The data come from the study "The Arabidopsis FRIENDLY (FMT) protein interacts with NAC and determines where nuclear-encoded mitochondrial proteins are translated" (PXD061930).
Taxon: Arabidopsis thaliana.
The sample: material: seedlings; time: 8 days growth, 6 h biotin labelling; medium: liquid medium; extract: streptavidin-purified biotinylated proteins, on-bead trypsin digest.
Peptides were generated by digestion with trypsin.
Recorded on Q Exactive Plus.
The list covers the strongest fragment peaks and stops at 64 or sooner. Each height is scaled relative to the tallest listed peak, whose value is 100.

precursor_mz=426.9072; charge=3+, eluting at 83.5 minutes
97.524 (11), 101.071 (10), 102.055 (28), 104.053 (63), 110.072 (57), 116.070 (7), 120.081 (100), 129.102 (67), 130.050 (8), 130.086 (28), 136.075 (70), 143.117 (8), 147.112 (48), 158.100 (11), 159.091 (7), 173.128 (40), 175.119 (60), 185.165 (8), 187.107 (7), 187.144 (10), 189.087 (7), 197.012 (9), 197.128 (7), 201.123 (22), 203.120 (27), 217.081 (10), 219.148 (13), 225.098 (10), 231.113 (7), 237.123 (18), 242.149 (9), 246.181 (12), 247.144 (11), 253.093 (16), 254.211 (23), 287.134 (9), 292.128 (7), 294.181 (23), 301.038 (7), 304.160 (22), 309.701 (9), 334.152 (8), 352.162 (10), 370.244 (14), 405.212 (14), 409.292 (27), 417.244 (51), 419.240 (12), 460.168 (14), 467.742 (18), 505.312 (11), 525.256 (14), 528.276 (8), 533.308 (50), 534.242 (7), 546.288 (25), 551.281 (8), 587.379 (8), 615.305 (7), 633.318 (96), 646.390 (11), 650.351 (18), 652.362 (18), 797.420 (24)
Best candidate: KLQYISELER 99%
Molecular formula: C57H95N15O18
Calculated mass: 1277.6980 Da
Precursor error: +1.4 ppm
Explained intensity: 35%
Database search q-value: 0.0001
Measured neutral mass: 1277.700 Da
Peak labels: {"y1": 175.119, "y2": 304.160, "y3": 417.244, "y4": 546.288, "y5": 633.318, "b3": 370.244, "b4": 533.308, "b5": 646.390, "y2-NH3": 287.134, "y4-H2O": 528.276, "y5-H2O": 615.305, "a4": 505.312, "LQY internal": 405.212, "imm(Q)": 101.071, "imm(E)": 102.055, "imm(Y)": 136.075}